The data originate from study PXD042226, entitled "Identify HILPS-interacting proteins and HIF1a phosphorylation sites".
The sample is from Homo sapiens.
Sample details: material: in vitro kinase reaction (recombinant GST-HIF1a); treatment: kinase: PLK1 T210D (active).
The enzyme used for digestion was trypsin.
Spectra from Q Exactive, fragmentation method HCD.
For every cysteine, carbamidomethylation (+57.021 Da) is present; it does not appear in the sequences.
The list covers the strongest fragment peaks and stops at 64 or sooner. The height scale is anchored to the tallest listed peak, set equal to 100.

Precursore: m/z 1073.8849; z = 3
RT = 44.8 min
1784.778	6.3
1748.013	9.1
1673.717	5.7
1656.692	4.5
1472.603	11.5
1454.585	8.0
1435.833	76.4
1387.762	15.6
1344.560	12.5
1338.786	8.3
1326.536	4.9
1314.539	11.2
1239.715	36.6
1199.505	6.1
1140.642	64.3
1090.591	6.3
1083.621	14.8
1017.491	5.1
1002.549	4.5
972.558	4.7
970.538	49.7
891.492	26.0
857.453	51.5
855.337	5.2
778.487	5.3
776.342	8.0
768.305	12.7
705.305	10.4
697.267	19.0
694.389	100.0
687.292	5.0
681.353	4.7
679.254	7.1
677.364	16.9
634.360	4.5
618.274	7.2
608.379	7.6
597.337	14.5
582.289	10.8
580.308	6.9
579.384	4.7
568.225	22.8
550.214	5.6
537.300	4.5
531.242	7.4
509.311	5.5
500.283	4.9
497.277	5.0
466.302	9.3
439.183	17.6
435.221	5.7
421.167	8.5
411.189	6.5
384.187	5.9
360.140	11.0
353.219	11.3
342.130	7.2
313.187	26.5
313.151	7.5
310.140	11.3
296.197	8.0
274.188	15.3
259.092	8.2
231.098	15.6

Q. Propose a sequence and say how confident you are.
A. (-17.03)-QPTEEEASSKEDSAPSKPVVGIIYPPPEVR
Estimated confidence: probable

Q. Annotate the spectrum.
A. 231.10 = TE internal, 259.09 = EE internal, 274.19 = y2, 296.20 = PVV internal, 310.14 = b3, 313.19 = PSK internal, 342.13 = TEE-H2O internal, 353.22 = PVVG internal, 360.14 = TEE internal, 411.19 = a4, 439.18 = b4, 466.30 = PVVGI internal, 500.28 = y4, 509.31 = PSKPV internal, 550.21 = b5-H2O, 568.23 = b5, 579.38 = PVVGII internal, 580.31 = y5-NH3, 597.34 = y5, 608.38 = PSKPVV internal, 677.36 = y6-NH3, 679.25 = b6-H2O, 694.39 = y6, 697.27 = b6, 768.31 = b7, 855.34 = b8, 857.45 = y7, 970.54 = y8, 1002.55 = y19-NH3^2, 1083.62 = y9, 1140.64 = y10, 1199.51 = b11, 1239.72 = y11, 1314.54 = b12, 1338.79 = y12, 1435.83 = y13, 1454.59 = b14-H2O, 1472.60 = b14, 1656.69 = b16, 1748.01 = y16, 1784.78 = b17

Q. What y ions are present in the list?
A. y2, y4, y5, y6, y7, y8, y9, y10, y11, y12, y13 and y16.